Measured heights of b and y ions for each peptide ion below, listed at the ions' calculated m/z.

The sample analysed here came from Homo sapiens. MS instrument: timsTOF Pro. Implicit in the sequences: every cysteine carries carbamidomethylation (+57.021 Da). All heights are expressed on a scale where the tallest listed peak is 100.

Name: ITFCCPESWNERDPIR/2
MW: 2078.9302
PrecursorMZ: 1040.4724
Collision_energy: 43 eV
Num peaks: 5
385.256 85 y3
500.283 24 y4
682.269 100 b5
908.364 61 b7
1085.549 78 y8

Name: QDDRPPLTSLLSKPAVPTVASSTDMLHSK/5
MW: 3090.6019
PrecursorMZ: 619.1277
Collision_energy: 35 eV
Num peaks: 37
234.145 73 y2
306.640 59 b5^2+
355.167 52 b6^2+
359.120 43 b3
365.681 63 y6^2+
371.204 73 y3
416.205 54 y7^2+
462.233 70 b8^2+
484.288 54 y4
505.749 48 b9^2+
515.221 45 b4
562.291 28 b10^2+
588.290 50 y11^2+
612.274 21 b5
615.328 81 y5
618.833 50 b11^2+
662.349 45 b12^2+
687.340 83 y13^2+
730.355 76 y6
774.923 60 b14^2+
810.441 100 b15^2+
822.410 22 b7
831.403 43 y7
859.975 67 b16^2+
918.435 50 y8
923.458 20 b8
928.483 10 y18^2+
959.026 23 b18^2+
1005.467 38 y9
1010.490 63 b9
1041.567 45 y20^2+
1076.504 29 y10
1123.574 41 b10
1236.658 16 b11
1276.620 21 y12
1323.690 11 b12
1451.785 61 b13

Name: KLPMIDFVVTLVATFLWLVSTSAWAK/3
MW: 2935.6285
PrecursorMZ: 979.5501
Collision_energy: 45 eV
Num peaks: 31
218.150 49 y2
292.185 45 b5^2+
404.229 92 y3
470.280 40 b4
472.767 22 b8^2+
475.266 68 y4
522.302 53 b9^2+
562.298 69 y5
572.825 42 b10^2+
574.809 61 y10^2+
583.364 25 b5
629.367 60 b11^2+
663.346 65 y6
678.902 74 b12^2+
698.391 23 b6
750.378 100 y7
764.944 45 b14^2+
838.478 23 b15^2+
845.459 27 b7
849.446 75 y8
895.020 59 b16^2+
944.527 34 b8
962.531 41 y9
1043.596 10 b9
1044.602 41 b18^2+
1094.136 12 b19^2+
1144.643 27 b10
1148.610 45 y10
1188.176 42 b21^2+
1257.728 32 b11
1261.694 9 y11

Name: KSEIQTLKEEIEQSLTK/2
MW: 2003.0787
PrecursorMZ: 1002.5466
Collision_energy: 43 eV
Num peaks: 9
345.177 100 b3
448.277 78 y4
586.320 61 b5
705.378 43 y6
800.451 26 b7
818.462 57 y7
928.546 27 b8
947.504 78 y8
1076.547 13 y9

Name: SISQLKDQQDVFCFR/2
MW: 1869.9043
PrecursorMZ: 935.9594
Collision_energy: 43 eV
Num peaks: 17
288.155 74 b3
322.187 18 y2
416.214 45 b4
482.218 97 y3
529.298 19 b5
629.286 58 y4
657.393 90 b6
728.355 76 y5
772.420 66 b7
843.382 40 y6
971.440 16 y7
1028.537 40 b9
1099.499 60 y8
1143.564 100 b10
1214.526 74 y9
1342.621 65 y10
1455.705 16 y11

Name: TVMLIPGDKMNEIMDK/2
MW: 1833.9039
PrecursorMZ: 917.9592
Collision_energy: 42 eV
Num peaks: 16
201.123 100 b2
262.140 64 y2
332.164 63 b3
393.180 39 y3
445.248 76 b4
506.264 35 y4
558.332 73 b5
635.307 43 y5
655.385 20 b6
749.350 27 y6
827.433 9 b8
880.390 67 y7
1008.485 28 y8
1277.586 58 y11
1390.671 35 y12
1442.738 22 b13

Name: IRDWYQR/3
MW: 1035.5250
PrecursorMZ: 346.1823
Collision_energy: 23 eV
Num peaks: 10
270.192 22 b2
286.153 46 b4^2+
303.178 87 y2
384.177 61 y5^2+
385.219 74 b3
462.228 74 y6^2+
466.241 100 y3
571.299 40 b4
652.320 63 y4
734.362 83 b5

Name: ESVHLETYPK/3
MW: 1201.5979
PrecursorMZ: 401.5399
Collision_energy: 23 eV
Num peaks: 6
244.166 50 y2
375.705 100 y6^2+
407.229 43 y3
444.235 44 y7^2+
480.227 93 b8^2+
637.319 50 y5

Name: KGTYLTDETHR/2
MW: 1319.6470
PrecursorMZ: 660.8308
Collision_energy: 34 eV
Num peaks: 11
413.226 67 y3
450.235 90 b4
542.268 65 y4
563.319 94 b5
657.295 77 y5
758.343 100 y6
779.393 14 b7
871.427 87 y7
1034.490 30 y8
1146.543 54 b10
1192.559 51 y10

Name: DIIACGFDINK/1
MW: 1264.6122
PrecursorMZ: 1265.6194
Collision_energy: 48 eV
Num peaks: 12
342.202 21 b3
489.267 31 y4
573.270 100 b5
630.292 14 b6
636.335 53 y5
693.357 16 y6
777.360 14 b7
853.387 37 y7
892.387 14 b8
924.424 14 y8
1005.471 74 b9
1150.593 39 y10